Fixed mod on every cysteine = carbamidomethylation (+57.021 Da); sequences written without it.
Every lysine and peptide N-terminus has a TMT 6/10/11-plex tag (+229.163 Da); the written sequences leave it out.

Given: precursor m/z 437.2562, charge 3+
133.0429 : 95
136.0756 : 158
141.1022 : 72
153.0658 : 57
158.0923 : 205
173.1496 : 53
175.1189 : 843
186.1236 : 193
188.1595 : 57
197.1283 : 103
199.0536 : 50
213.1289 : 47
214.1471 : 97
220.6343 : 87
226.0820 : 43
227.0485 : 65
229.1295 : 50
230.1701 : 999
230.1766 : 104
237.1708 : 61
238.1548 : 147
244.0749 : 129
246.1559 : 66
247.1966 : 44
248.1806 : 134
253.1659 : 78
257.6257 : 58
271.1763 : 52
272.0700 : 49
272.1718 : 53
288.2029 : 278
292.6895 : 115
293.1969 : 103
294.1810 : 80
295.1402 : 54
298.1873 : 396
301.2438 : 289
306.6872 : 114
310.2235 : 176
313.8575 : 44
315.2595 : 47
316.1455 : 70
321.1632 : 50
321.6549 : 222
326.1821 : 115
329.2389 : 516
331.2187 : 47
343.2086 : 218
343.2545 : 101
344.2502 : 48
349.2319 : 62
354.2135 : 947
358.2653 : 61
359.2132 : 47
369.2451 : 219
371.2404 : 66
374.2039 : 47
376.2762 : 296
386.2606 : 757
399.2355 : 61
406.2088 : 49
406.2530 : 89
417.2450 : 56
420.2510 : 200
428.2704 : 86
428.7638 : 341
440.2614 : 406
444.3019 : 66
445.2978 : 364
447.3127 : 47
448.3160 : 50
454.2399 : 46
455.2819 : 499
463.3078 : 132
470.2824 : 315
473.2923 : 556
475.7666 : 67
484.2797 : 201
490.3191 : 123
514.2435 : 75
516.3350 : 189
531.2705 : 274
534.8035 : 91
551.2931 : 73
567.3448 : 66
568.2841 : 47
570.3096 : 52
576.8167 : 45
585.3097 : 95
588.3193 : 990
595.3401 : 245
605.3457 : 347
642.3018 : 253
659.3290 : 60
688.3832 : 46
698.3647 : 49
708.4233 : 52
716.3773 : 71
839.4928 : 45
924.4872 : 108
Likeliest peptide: RPELNQPAR
Conf.: very strong
Elemental formula: C53[13C]4H97N18[15N]O16 | Theoretical neutral mass: 1308.7465 Da | Precursor error: +0.2 ppm | Share of listed intensity explained: 22% | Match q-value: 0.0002 | Order not fixed by the main ion series: P2-E3
Matched peaks: 158.0923 = y_1-NH3 | 175.1189 = y_1 | 229.1295 = y_2-NH3 | 230.1701 = whole tag | 246.1559 = y_2 | 306.6872 = b_3²⁺ | 326.1821 = y_3-NH3 | 343.2086 = y_3 | 420.2510 = b_5²⁺ | 454.2399 = y_4-NH3 | 475.7666 = b_6-NH3²⁺ | 484.2797 = b_6²⁺ | 568.2841 = y_5-NH3 | 585.3097 = y_5 | 595.3401 = b_3-NH3 | 708.4233 = b_4-NH3 | 839.4928 = b_5 | 924.4872 = y_8

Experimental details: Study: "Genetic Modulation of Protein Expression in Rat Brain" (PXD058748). Sample species: Rattus norvegicus. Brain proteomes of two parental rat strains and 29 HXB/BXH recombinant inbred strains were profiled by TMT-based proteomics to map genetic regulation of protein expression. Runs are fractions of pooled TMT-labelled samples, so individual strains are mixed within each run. Sample details: material: whole brain. Enzyme used for proteolysis: trypsin. These are HCD spectra acquired on Orbitrap Fusion.